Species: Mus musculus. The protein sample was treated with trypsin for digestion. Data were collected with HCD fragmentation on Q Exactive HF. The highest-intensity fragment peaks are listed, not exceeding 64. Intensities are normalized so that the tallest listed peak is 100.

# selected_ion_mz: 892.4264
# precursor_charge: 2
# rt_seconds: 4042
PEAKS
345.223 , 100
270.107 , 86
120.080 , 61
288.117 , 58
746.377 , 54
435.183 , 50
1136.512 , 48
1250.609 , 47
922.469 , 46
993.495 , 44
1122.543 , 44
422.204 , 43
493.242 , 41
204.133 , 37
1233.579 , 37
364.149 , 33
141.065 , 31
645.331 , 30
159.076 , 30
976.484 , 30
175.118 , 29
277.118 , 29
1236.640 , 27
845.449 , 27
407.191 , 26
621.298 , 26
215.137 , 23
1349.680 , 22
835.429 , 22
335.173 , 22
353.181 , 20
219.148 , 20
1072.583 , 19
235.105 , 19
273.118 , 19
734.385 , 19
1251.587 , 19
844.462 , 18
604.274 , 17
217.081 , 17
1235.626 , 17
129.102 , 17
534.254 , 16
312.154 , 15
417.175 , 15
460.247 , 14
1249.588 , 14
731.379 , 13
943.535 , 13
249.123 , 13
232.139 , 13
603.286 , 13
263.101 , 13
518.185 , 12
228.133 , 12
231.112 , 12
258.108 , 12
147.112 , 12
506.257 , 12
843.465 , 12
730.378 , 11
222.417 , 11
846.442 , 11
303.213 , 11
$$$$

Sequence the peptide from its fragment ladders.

Precursor m/z 892.4264, charge 2+, neutral mass 1782.838 Da.

From a start of water plus a proton (19.018), the y ions read from the C-terminal end:
y1 147.112: +128.094 = K
y2 204.133: +57.021 = G
y3 335.173: +131.040 = M
y4 422.204: +87.031 = S
y5 493.242: +71.038 = A
y6 621.298: +128.056 = Q
y7 734.385: +113.087 = L/I
y8 835.429: +101.044 = T
y9 922.469: +87.040 = S
y10 993.495: +71.026 = A
y11 1122.543: +129.048 = E
y12 1250.609: +128.066 = Q
y13 1349.680: +99.071 = V
From the final y ion to the full peptide (MH+): 434.17 = an unassigned stretch

b ions: N-terminus first, starting mass one proton (1.007):
b2 159.076: +158.069 = a gap that fits A + S, or G + T (order open)
b3 288.117: +129.041 = E
b4 435.183: +147.066 = F
b5 534.254: +99.071 = V

Together the steps give [gap 158.069]EFVQEASTLQASMGK, with each open stretch written as its mass. L = Leu or Ile.

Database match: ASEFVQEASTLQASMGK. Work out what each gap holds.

The gap of 158.069 is AS, calculated 158.069.
The whole peptide comes to 1782.846 Da, against 1782.838 measured.

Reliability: very strong, 99%
Ion assignments:
| m/z | ion |
|---|---|
| 120.080 | imm(F) |
| 129.102 | y1-H2O |
| 141.065 | b2-H2O |
| 147.112 | y1 |
| 159.076 | b2 |
| 204.133 | y2 |
| 215.137 | int TL |
| 217.081 | int SE |
| 228.133 | int VQ |
| 249.123 | int EF-CO |
| 258.108 | int QE |
| 270.107 | b3-H2O |
| 277.118 | int EF |
| 288.117 | b3 |
| 335.173 | y3 |
| 364.149 | int SEF |
| 407.191 | a4 |
| 417.175 | b4-H2O |
| 422.204 | y4 |
| 435.183 | b4 |
| 493.242 | y5 |
| 506.257 | a5 |
| 534.254 | b5 |
| 603.286 | y6-H2O |
| 604.274 | y6-NH3 |
| 621.298 | y6 |
| 734.385 | y7 |
| 835.429 | y8 |
| 922.469 | y9 |
| 976.484 | y10-NH3 |
| 993.495 | y10 |
| 1122.543 | y11 |
| 1233.579 | y12-NH3 |
| 1250.609 | y12 |
| 1349.680 | y13 |